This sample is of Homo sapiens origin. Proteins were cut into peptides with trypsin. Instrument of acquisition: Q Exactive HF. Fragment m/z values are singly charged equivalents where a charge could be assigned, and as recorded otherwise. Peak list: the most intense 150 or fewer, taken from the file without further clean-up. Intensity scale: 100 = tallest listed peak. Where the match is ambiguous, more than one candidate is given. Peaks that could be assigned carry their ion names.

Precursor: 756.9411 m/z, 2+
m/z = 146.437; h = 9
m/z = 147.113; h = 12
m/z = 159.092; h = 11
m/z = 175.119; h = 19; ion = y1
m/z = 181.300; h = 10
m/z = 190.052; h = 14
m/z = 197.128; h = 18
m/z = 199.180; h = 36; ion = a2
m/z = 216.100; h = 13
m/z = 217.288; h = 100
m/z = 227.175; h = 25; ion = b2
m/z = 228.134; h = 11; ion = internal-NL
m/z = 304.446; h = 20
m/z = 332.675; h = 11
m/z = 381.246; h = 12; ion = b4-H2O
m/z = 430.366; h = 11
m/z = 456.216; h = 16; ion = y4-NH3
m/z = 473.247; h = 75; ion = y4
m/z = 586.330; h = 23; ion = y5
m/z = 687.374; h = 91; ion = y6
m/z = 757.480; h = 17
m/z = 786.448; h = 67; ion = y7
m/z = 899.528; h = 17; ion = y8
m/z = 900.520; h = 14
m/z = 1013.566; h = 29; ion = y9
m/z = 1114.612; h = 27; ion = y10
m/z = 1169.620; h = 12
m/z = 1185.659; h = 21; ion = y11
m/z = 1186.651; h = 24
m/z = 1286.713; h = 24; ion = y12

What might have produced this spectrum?
LLTATNLVTLPNSR, probability 0.99

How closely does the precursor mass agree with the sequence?
The calculated value is m/z 756.9408, and the resulting error is +0.3 ppm.

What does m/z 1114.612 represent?
The identity of the m/z 1114.612 peak is y10: the last 10 residues (TNLVTLPNSR), charge 1+.

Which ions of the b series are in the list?
b2.

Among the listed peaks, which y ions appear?
y1, y4, y5, y6, y7, y8, y9, y10, y11 and y12.